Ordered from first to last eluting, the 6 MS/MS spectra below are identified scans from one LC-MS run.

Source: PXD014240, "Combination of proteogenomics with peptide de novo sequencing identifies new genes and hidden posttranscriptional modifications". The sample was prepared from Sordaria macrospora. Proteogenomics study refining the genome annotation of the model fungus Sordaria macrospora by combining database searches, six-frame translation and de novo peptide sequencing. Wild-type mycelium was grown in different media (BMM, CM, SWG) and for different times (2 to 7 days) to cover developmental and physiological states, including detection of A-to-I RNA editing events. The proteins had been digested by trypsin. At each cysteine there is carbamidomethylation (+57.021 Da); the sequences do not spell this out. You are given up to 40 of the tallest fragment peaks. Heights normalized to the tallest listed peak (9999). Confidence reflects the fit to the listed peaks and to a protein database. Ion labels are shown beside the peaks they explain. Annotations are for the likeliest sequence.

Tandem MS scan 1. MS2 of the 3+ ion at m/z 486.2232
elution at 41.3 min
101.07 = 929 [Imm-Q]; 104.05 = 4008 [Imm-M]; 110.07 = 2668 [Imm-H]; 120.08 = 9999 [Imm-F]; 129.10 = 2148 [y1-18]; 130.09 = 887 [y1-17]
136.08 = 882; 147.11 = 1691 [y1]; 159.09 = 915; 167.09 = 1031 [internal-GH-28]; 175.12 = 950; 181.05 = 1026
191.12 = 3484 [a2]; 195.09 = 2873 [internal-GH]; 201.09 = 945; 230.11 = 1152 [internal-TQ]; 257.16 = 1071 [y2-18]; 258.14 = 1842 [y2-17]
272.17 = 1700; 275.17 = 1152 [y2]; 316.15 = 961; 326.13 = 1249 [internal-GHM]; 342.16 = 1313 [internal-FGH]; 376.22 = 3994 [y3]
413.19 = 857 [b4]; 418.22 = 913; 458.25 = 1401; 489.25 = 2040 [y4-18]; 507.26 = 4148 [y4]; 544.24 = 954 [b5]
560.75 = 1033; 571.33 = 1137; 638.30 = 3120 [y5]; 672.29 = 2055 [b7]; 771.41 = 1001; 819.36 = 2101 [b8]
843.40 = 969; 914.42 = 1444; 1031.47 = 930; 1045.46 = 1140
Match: AFGHMAGFMMTQK
Confidence: 0.99
Mods: none | Order not fixed by the main ion series: A1-H4, A6-G7

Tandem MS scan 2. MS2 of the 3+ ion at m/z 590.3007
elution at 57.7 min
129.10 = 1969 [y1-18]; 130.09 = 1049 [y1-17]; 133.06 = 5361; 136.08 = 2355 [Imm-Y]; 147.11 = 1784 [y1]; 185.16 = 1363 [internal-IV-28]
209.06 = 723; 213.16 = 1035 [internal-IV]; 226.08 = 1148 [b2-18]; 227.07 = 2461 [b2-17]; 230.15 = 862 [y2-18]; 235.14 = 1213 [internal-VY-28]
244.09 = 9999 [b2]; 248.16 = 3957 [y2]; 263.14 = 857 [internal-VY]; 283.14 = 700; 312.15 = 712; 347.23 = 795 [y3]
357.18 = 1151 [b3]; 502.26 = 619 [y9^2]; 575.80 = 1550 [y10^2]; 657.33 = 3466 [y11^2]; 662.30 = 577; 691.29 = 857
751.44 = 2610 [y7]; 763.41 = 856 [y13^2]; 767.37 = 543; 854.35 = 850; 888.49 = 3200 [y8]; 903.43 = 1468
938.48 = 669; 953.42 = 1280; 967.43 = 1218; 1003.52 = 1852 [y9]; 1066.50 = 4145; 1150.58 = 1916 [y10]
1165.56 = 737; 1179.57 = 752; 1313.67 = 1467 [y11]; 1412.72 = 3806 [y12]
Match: DQIVYFDHGAYLVTK
Confidence: 0.99
Mods: none | Order not fixed by the main ion series: D1-Q2, G9-L12

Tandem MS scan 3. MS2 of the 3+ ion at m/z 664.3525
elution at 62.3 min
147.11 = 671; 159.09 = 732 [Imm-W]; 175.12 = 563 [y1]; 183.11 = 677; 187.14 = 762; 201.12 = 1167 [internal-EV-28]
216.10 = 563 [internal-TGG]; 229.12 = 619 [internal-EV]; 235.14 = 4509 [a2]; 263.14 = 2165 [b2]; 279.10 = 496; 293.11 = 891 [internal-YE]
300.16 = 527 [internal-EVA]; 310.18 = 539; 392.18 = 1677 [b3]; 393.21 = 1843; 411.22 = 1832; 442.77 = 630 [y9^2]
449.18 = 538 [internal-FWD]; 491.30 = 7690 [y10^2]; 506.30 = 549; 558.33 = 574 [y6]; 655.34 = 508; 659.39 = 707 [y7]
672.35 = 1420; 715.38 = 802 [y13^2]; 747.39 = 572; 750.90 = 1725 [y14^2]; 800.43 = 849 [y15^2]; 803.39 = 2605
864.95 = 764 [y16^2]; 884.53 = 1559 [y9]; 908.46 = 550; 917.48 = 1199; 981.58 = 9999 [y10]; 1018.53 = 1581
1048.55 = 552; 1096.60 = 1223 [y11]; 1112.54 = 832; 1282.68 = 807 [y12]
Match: VYEVAFWDPPKTGGGIVR
Confidence: 0.99
Mods: none | Order not fixed by the main ion series: V1-Y2, P10-K11, G13-V17

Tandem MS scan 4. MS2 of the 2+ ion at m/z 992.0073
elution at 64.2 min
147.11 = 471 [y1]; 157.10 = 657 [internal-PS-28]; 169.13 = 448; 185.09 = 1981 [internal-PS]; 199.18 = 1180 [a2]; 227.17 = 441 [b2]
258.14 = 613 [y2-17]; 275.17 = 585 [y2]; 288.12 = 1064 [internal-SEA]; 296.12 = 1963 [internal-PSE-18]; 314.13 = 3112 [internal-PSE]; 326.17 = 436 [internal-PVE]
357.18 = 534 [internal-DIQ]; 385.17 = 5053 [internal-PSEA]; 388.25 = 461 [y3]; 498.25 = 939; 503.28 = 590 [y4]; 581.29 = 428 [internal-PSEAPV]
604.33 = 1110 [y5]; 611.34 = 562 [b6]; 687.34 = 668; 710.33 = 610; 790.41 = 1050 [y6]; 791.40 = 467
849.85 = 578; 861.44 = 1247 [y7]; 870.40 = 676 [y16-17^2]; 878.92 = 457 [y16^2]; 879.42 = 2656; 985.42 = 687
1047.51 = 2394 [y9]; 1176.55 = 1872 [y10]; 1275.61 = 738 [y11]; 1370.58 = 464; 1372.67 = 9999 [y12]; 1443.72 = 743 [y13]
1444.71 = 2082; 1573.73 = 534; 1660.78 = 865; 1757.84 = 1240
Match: LLPSEAPVEGEAWTDIQK
Confidence: 0.99
Mods: none | Order not fixed by the main ion series: P3-E5, G10-E11

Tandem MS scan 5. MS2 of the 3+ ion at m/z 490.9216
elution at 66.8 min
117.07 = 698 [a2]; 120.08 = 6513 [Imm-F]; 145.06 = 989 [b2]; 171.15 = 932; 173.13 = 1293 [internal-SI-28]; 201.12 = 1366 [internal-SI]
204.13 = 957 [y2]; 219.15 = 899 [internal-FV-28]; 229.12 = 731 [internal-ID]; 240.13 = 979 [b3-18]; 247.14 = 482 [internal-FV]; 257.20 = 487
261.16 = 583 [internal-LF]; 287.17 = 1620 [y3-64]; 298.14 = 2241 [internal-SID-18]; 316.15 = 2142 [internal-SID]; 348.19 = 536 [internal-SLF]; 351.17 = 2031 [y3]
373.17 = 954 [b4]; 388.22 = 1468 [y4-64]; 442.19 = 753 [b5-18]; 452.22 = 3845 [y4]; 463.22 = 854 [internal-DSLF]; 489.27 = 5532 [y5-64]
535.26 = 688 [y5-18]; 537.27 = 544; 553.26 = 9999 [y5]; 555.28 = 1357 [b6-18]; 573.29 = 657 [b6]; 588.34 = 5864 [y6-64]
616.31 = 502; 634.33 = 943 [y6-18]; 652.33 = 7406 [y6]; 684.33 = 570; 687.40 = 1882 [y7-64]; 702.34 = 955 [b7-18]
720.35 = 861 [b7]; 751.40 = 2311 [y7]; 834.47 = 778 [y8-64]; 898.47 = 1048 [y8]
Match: GSIDSLFVVTTM(+15.99)GK
Confidence: 0.99
Mods: oxidation on M12 | Order not fixed by the main ion series: G1-S2, I3-D4, S5-L6, G13-K14

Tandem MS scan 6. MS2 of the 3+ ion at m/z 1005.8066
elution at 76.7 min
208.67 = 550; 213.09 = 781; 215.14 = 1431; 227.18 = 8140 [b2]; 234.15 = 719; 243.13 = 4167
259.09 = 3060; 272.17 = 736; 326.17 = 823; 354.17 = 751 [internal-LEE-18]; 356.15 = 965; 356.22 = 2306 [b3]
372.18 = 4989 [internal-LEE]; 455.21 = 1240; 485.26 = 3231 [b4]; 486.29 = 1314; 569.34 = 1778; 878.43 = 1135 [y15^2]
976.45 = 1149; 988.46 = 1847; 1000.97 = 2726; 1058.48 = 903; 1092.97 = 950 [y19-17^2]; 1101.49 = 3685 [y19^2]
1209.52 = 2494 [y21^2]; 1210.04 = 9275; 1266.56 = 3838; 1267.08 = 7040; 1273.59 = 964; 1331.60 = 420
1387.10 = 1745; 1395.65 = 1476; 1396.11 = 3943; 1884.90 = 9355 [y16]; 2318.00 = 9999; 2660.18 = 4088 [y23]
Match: ILEELTDSDDENASLEGATEEYFLRR
Confidence: 0.90
Mods: none | Order not fixed by the main ion series: T6-D7, S8-D10, N12-R26